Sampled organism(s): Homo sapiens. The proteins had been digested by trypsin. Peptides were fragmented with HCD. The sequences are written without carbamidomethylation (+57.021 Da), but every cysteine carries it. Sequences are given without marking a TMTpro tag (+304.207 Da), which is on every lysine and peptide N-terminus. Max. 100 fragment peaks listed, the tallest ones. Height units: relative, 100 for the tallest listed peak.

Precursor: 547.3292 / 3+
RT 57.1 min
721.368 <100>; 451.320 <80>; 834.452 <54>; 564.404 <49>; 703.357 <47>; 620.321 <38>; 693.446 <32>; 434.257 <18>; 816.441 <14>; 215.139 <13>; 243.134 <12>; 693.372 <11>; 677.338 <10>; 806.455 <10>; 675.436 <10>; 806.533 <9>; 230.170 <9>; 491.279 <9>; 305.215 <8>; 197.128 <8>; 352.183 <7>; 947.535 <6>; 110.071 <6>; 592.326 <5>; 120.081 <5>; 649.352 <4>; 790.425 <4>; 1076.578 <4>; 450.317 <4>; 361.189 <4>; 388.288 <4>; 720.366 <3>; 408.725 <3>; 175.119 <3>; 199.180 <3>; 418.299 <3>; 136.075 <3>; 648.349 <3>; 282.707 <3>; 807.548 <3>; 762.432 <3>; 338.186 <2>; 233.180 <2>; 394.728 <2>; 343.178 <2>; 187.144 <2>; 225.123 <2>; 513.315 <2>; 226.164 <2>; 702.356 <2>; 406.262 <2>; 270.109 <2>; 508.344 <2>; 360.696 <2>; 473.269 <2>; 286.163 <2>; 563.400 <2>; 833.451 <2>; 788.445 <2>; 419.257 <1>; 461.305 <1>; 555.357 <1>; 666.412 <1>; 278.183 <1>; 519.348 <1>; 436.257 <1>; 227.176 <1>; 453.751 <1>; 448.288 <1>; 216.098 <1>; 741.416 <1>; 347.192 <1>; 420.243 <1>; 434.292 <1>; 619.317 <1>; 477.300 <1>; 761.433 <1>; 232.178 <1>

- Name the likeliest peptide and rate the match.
  EGETIIELK
P(correct): 99%

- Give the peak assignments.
  721.368 -> b4; 451.320 -> y1; 834.452 -> b5; 564.404 -> y2; 703.357 -> b4-H2O; 620.321 -> b3; 693.446 -> y3; 434.257 -> b1; 816.441 -> b5-H2O; 215.139 -> TI internal; 243.134 -> IE internal; 693.372 -> a4; 806.455 -> a5; 675.436 -> y3-H2O; 806.533 -> y4; 491.279 -> b2; 305.215 -> tag ion; 197.128 -> TI-H2O internal; 947.535 -> b6; 592.326 -> a3; 1076.578 -> b7; 199.180 -> II-CO internal; 282.707 -> y2^2+; 187.144 -> TI-CO internal; 225.123 -> IE-H2O internal; 226.164 -> y1^2+; 406.262 -> a1; 473.269 -> b2-H2O; 227.176 -> II internal; 434.292 -> y1-NH3

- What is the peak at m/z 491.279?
  The annotation at m/z 491.279 is b2, which stands for the first 2 residues (EG), charge 1+.

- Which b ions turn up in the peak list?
  b1, b2, b3, b4, b5, b6 and b7.